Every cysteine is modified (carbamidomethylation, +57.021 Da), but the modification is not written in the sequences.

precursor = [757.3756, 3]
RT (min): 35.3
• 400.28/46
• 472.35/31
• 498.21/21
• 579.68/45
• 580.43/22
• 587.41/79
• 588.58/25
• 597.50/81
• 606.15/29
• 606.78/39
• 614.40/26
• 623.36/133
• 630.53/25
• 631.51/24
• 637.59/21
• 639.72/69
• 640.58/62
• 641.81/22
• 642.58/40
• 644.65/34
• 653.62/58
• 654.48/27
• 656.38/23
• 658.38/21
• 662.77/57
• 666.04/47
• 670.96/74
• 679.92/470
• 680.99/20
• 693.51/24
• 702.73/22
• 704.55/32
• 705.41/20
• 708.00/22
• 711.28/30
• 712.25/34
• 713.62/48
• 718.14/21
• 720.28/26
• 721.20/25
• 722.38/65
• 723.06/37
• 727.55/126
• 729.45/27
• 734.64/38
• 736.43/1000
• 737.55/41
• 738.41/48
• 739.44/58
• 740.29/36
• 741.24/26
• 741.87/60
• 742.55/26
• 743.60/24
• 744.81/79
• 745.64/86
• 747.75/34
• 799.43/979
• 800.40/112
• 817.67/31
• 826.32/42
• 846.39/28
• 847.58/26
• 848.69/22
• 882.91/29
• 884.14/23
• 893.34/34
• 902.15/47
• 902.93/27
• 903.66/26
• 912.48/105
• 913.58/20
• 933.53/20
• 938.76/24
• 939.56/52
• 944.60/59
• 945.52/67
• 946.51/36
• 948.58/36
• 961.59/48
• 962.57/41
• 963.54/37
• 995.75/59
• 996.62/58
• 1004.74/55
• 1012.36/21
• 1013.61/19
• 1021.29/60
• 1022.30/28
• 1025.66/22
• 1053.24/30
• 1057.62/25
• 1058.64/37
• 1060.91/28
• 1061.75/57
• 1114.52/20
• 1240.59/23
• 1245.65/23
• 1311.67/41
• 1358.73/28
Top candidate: GFQSIHESDMLLLPDPE(me)TAR
Assignment confidence: 0.35
Measured neutral mass: 2269.105 Da
Identified fragments: y5 587.41; y5 M+1 588.58; b11^2 623.36; b12^2 679.92; b13-H2O^2 or y13-H2O^2 727.55; y13^2 or b13^2 736.43; y7 or b7 799.43; y8 912.48; y8 M+1 913.58; y9 1025.66; b11 1245.65; b12 1358.73

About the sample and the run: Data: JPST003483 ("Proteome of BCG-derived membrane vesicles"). Sample organism: Mycobacterium tuberculosis variant bovis BCG. Experimental condition: strain: BCG; material: membrane vesicles; extract: SDS-PAGE in-gel tryptic digest. Proteolytic enzyme: trypsin. These spectra were measured on LTQ Orbitrap Velos Pro. Fragment masses are of low resolution, good to about 0.5 m/z.